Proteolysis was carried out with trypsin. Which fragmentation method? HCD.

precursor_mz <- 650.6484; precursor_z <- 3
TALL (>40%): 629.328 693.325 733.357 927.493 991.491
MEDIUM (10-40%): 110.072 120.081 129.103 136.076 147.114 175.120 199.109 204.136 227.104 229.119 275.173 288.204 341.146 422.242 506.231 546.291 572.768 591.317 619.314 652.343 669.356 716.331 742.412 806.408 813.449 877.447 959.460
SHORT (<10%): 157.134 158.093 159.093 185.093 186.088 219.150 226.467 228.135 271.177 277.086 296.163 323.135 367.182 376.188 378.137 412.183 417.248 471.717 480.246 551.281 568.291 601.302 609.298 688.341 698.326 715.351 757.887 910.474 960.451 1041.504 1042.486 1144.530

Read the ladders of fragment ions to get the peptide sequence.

Taking the precursor at m/z 650.6484 with its charge of 3+, we get a neutral mass of 1948.923 Da.

Start at 19.018 (water plus a proton) and follow the y series from the C-terminus:
y1 175.120: +156.102 = R
y2 288.204: +113.084 = L/I
y3 417.248: +129.044 = E
y4 546.291: +129.043 = E
y5 693.325: +147.034 = M(+15.99)
y6 806.408: +113.083 = L/I
y7 877.447: +71.039 = A
y8 991.491: +114.044 = N
Whole peptide (MH+) minus the last y ion: 958.44 = a gap of unknown composition

Reading from the N-terminal end, the b series starts at a proton (1.007):
b? 506.231: +505.224 = a gap of unknown composition
b? 619.314: +113.083 = L/I
b? 733.357: +114.043 = N
b? 959.460: +226.103 = a gap that could be E + P
b? 1144.530: +185.070 = a gap that could be A + N, or G + Q

That gives <505.224>LN<226.103>NALM[Oxidation]EELR; these steps do not settle the rest. Read L as L or I.

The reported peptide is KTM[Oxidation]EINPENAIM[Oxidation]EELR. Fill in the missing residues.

KTM[Oxidation]E weighs 505.221, for the gap of 505.224.
PE weighs 226.095, for the gap of 226.103.
Total: 1948.923 Da calculated, 1948.923 Da from the precursor.

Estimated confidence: secure, 99%
Ions assigned:
| m/z | ion |
|---|---|
| 158.09 | y1-17 |
| 175.12 | y1 |
| 186.09 | int NA |
| 199.11 | int PE-28 |
| 227.10 | int PE |
| 228.14 | int IN |
| 271.18 | y2-17 |
| 277.09 | int M[Oxidation]E |
| 288.20 | y2 |
| 323.14 | int NPE-18 |
| 341.15 | int NPE |
| 367.18 | b6^2 |
| 378.14 | int TM[Oxidation]E |
| 412.18 | int PENA |
| 417.25 | y3 |
| 471.72 | b8-17^2 |
| 506.23 | b4 |
| 546.29 | y4 |
| 572.77 | b10^2 |
| 591.32 | a5 |
| 601.30 | b5-18 |
| 609.30 | y10^2 |
| 619.31 | b5 |
| 629.33 | y5-64 |
| 669.36 | b6-64 |
| 693.33 | y5 |
| 715.35 | b6-18 |
| 716.33 | b6-17 |
| 733.36 | b6 |
| 742.41 | y6-64 |
| 806.41 | y6 |
| 813.45 | y7-64 |
| 877.45 | y7 |
| 927.49 | y8-64 |
| 959.46 | b8 |
| 991.49 | y8 |
| 1144.53 | b10 |